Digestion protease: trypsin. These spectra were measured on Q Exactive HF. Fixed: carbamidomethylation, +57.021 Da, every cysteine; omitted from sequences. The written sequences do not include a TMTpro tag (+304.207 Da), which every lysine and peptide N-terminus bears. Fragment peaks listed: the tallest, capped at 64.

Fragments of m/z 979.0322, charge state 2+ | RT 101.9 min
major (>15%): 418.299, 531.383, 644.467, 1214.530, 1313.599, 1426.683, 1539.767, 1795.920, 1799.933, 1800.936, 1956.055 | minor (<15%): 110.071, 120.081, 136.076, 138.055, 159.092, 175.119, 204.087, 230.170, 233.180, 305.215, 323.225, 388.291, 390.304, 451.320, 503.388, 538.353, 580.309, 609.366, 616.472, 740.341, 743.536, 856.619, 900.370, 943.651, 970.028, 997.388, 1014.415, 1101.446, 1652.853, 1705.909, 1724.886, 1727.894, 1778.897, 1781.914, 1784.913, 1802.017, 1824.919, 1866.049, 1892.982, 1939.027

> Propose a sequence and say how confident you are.
LLIVLSNCCYLER [99%]

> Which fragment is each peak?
[(175.12, "y1 +R"), (580.31, "y4 +YLE"), (740.34, "y5 +C"), (900.37, "y6 +C"), (1014.42, "y7 +N"), (1101.45, "y8 +S"), (1214.53, "y9 +L"), (1313.60, "y10 +V"), (1426.68, "y11 +I"), (1539.77, "y12 +L"), (418.30, "b1 +L"), (531.38, "b2 +L"), (644.47, "b3 +I"), (743.54, "b4 +V"), (856.62, "b5 +L"), (943.65, "b6 +S"), (997.39, "y7-NH3"), (390.30, "a1"), (503.39, "a2"), (616.47, "a3"), (970.03, "precursor-H2O(2+)"), (136.08, "imm Y"), (305.22, "intact tag")]

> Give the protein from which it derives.
Exocyst complex component 2 (Exoc2, O54921), residues 711 to 723.

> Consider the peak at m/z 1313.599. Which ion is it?
m/z 1313.599 corresponds to y10, i.e. the last 10 residues (VLSNCCYLER), charge 1+.

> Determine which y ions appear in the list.
y1, y4, y5, y6, y7, y8, y9, y10, y11 and y12.